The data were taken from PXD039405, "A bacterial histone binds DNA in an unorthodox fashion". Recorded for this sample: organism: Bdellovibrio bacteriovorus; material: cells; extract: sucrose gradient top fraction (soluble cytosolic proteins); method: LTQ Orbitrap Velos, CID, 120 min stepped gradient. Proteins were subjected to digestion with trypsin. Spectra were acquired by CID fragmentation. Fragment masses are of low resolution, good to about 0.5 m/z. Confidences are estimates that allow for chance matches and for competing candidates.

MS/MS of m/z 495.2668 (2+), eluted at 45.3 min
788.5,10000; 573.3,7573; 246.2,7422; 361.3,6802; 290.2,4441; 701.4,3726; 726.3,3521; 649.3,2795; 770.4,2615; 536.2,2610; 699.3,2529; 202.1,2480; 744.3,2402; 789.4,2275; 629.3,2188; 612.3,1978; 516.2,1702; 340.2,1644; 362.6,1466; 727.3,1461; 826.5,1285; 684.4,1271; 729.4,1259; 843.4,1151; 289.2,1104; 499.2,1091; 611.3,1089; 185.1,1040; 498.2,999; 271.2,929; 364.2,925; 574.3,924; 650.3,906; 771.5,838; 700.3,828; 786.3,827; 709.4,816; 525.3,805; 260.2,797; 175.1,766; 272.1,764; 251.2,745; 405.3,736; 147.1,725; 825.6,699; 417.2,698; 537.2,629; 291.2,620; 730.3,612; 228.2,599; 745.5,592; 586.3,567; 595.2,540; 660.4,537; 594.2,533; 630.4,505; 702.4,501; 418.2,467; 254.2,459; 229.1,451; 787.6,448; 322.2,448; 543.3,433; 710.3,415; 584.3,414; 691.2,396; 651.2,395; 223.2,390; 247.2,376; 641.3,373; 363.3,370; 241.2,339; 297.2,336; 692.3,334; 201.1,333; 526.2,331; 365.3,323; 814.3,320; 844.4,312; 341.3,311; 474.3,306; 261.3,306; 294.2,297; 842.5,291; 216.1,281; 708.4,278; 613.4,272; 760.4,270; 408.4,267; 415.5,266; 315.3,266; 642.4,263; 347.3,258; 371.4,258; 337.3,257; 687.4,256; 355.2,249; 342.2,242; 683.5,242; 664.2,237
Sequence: SNSQVIDVK
Probability: 99%
Not ruled out: -
Backbone bonds with an ion: 7 of 8 | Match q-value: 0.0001 | Measured neutral mass: 988.519 Da | Residues the ladder does not order: S1-N2
Ions assigned: y1 at 147.1, y2 at 246.2, y3 at 361.3, y4 at 474.3, y5 at 573.3, y6 at 701.4, y7 at 788.5, b2 at 202.1, b3 at 289.2, b4 at 417.2, b5 at 516.2, b6 at 629.3, b7 at 744.3, b8 at 843.4, y2-H2O at 228.2, y6-H2O at 683.5, y6-NH3 at 684.4, y7-H2O at 770.4, b2-NH3 at 185.1, b3-H2O at 271.2, b5-H2O at 498.2, b5-NH3 at 499.2, b6-H2O at 611.3, b6-NH3 at 612.3, b7-H2O at 726.3, b8-NH3 at 826.5, y5 13C at 574.3, b6-NH3 13C at 613.4, b6 13C at 630.4, y6 13C at 702.4, b7 13C at 745.5, y7 13C at 789.4, b8 13C at 844.4